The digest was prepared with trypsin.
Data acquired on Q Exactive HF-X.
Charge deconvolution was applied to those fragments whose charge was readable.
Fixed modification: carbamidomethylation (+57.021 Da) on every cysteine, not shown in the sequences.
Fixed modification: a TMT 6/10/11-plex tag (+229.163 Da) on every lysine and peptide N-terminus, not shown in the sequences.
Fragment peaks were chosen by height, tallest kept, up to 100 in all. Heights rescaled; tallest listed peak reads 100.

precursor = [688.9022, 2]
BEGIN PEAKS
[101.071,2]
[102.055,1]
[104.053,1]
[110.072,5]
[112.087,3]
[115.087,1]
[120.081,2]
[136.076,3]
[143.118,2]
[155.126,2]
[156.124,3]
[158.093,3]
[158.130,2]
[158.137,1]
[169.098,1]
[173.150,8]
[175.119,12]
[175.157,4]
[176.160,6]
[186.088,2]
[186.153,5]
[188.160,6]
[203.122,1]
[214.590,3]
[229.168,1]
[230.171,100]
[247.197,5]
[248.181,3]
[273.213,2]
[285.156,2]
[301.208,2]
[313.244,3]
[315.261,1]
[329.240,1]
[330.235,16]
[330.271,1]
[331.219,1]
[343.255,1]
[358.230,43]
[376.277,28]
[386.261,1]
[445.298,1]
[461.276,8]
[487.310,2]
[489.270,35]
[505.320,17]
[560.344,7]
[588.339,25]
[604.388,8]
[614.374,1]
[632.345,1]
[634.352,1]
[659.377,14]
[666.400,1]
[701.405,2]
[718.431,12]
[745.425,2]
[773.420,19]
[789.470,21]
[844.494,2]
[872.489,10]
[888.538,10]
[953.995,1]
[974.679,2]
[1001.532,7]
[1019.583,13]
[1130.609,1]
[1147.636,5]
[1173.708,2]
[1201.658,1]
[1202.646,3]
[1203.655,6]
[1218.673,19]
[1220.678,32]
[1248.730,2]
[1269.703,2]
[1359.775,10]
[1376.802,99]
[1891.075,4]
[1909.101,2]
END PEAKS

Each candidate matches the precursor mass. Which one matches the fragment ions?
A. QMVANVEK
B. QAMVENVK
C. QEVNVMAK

Option: A; peptide: QMVANVEK.

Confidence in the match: 0.99
Explained peaks:
y1 +K 376.277
y2 +E 505.320
y3 +V 604.388
y4 +N 718.431
y5 +A 789.470
y6 +V 888.538
y7 +M 1019.583
b1 +Q 358.230
b2 +M 489.270
b3 +V 588.339
b4 +A 659.377
b5 +N 773.420
b6 +V 872.489
b7 +E 1001.532
y2-H2O 487.310
y4-NH3 701.405
a1 330.235
a2 461.276
a3 560.344
a5 745.425
a6 844.494
p 1376.802
int AN-CO 158.093
int AN 186.088
int VAN 285.156
imm(Q) 101.071
imm(E) 102.055
imm(M) 104.053
tag ion 230.171